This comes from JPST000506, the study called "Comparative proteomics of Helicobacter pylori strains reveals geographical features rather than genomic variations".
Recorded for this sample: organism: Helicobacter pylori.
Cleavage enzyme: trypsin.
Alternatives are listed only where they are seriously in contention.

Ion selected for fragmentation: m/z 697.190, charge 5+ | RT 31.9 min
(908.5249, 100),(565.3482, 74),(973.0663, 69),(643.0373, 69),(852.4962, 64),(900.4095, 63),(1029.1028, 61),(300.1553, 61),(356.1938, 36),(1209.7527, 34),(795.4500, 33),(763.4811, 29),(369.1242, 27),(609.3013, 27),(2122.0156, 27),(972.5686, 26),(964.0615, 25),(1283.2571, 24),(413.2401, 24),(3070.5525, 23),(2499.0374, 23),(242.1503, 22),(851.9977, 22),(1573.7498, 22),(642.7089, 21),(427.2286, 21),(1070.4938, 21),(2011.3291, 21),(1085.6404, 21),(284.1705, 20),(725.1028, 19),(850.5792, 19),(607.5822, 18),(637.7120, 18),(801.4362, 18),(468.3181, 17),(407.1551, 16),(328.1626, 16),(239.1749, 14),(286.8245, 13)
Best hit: [Carbamidomethyl]-GIQAQETDLGELIIQLINEHPVHIVVPAIHK (confidence 0.40)
Assigned peaks:
ion	m/z
int(IQ)	242.15
y2	284.17
int(LGE)	300.16
int(QAQ)	328.16
b3	356.19
int(LGEL)	413.24
b4	427.23
int(LIIQ)	468.32
y5	565.35
y7	763.48
y14 2+	795.45
y15 2+	852.00
b8	900.41
y16 2+	908.52
y17-NH3 2+	964.06
y17 2+	972.57
y18 2+	1029.10
b10	1070.49
y19 2+	1085.64
y11	1209.75
y23-NH3 2+	1283.26